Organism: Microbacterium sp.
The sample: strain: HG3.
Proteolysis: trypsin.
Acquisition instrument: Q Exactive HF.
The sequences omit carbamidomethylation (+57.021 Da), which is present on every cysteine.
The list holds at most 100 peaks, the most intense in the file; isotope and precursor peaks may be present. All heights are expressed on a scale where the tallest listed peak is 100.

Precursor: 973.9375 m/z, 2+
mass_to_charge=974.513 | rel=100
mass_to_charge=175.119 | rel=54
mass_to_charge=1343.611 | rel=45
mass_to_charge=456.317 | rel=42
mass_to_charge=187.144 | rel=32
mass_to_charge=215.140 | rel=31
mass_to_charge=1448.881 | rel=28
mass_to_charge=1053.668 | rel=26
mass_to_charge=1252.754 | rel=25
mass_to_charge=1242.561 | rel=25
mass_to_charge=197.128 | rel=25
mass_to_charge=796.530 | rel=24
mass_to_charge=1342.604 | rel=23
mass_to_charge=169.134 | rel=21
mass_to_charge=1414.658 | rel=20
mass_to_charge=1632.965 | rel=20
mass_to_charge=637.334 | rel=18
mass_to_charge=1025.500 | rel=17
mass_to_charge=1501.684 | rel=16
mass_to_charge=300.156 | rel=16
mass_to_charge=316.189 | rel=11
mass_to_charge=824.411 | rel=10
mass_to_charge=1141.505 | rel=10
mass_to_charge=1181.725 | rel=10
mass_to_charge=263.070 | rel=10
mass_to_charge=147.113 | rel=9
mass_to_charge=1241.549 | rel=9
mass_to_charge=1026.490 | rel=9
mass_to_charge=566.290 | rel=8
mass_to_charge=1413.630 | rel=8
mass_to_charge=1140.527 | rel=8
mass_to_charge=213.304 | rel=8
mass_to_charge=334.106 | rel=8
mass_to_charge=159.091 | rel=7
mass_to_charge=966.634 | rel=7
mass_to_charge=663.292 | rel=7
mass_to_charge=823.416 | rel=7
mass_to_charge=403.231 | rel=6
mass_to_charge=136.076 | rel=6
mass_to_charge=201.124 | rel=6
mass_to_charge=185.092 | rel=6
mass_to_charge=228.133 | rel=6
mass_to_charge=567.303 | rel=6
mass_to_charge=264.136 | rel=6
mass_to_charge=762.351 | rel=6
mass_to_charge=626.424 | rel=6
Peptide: LADM[Oxidation]SATTDAMWAYIDR (very high, 99%)
Chemical formula: C83H127N21O29S2
Theoretical neutral mass: 1945.8550 Da
Mass error: +2.8 ppm
Intensity explained: 25%
Backbone bonds with an ion: 11 of 16
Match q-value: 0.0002
Precursor neutral mass: 1945.860 Da
Order not shown by the fragments: L1-D3, M4-S5, A10-M11, I15-D16
Peak annotations: y(1) +R at 175.12; y(3) +ID at 403.23; y(4) +Y at 566.29; y(5) +A at 637.33; y(6) +W at 823.42; y(8) +AM at 1025.50; y(9) +D at 1140.53; y(10) +T at 1241.55; y(11) +T at 1342.60; y(12) +A at 1413.63; b(3) +LAD at 300.16; y(11)-17^2 at 663.29; int. ADM[Oxidation] at 334.11; Imm-Y at 136.08; Imm-W at 159.09
Likely co-fragmented peptide: TLTPSPVAQSAVGLGLPVIK, 2+, precursor 974.58. Ions: y(1) at 147.11; b(2) at 215.14; b(3) at 316.19; y(4) at 456.32; y(6) at 626.42; y(8) at 796.53; y(10) at 966.63; y(11) at 1053.67; y(12) at 1181.73; y(15) at 1448.88; y(17) at 1632.97